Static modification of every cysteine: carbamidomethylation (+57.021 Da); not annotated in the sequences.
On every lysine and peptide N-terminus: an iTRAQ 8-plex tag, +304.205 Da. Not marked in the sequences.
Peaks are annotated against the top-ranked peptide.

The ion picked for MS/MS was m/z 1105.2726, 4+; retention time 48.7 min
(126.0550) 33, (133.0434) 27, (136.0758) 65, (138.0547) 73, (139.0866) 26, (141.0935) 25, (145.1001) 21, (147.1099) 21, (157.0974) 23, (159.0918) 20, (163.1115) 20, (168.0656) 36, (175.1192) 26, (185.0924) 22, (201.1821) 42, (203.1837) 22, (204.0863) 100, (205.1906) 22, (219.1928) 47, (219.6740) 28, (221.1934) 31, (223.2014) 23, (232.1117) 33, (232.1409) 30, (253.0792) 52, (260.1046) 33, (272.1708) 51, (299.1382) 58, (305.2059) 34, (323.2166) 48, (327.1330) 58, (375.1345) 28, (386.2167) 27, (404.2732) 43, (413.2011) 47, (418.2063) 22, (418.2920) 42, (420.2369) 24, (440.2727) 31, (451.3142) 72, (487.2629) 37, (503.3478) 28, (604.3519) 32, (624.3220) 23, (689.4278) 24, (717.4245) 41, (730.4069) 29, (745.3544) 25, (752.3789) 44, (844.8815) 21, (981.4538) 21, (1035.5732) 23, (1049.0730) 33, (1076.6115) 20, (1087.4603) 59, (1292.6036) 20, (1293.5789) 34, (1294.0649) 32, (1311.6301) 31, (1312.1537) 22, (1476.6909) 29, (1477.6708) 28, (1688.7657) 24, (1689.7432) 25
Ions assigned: 175.1192: y1, 272.1708: y2, 386.2167: y3, 487.2629: y4, 624.3220: y5, 752.3789: y6, 981.4538: y8, 1476.6909: y12, 1688.7657: y14, 844.8815: y14++, 1087.4603: y18++, 1293.5789: y22++, 730.4069: b3, 1292.6036: b8, 440.2727: a1, 375.1345: internal-CVD, 413.2011: internal-PSID, 133.0434: imm(C(cam)), 136.0758: imm(Y)
Plausible peptides:
1) YYVCVDTSGTGVLLPSIDPVECPDGQYFNDQHTNPR | fairly confident, 90%
Modifications: only the fixed ones
Bonds covered: 13 of 35
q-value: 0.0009
From protein: Peritrophin-44-like protein (C7M84_008578, A0A423T995)
Protein positions: 45-80
Order not shown by the fragments: Y1-V3, C4-S8, G9-L14, P15-D18, P19-C22, P23-D24, G25-F28, N29-D30

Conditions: Species: Penaeus vannamei. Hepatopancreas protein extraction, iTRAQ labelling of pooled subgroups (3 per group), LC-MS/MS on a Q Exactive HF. Conditions of this sample: material: hepatopancreas; treatment: white spot syndrome virus infection; time: 12 h post infection. The peptides result from digestion with trypsin. Instrument of acquisition: Q Exactive HF.